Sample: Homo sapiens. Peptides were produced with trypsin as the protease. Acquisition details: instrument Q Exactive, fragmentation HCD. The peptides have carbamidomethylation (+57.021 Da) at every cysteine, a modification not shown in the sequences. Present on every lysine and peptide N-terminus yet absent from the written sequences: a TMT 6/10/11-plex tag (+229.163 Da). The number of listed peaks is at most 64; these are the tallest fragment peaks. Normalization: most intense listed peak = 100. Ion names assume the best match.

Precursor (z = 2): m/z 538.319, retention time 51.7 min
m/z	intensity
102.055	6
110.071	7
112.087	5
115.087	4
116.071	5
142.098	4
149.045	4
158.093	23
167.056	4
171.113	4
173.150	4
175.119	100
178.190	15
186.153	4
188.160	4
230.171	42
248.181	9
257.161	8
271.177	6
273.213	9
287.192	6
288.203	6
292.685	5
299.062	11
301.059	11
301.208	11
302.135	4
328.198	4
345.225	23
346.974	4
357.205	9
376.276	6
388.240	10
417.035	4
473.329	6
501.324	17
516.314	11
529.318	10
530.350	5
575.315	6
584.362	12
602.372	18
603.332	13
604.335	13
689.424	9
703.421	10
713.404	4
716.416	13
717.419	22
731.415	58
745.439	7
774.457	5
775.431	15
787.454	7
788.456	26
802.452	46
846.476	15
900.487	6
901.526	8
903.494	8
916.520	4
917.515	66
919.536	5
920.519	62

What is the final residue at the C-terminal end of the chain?
R (arginine).

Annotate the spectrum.
y1+ +R: 175.119
y3+ +AV: 345.225
y5+ +TE: 575.315
y7+ +SL: 775.431
b1+ +A: 301.208
b2+ +S: 388.240
b3+ +L: 501.324
b4+ +T: 602.372
b5+ +E: 731.415
b6+ +A: 802.452
b7+ +V: 901.526
y1-NH3+: 158.093
y2-NH3+: 257.161
y3-NH3+: 328.198
b4-H2O+: 584.362
b5-H2O+: 713.404
a1+: 273.213
a3+: 473.329
a5+: 703.421
a6+: 774.457
precursor-H2O++: 529.318
internal AV: 171.113
internal TEA: 302.135
Imm-E: 102.055
Imm-R-NH3: 112.087
tag ion: 230.171

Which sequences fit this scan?
ASLTEAVR (confidence 99%)

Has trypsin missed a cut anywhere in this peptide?
No missed cleavages.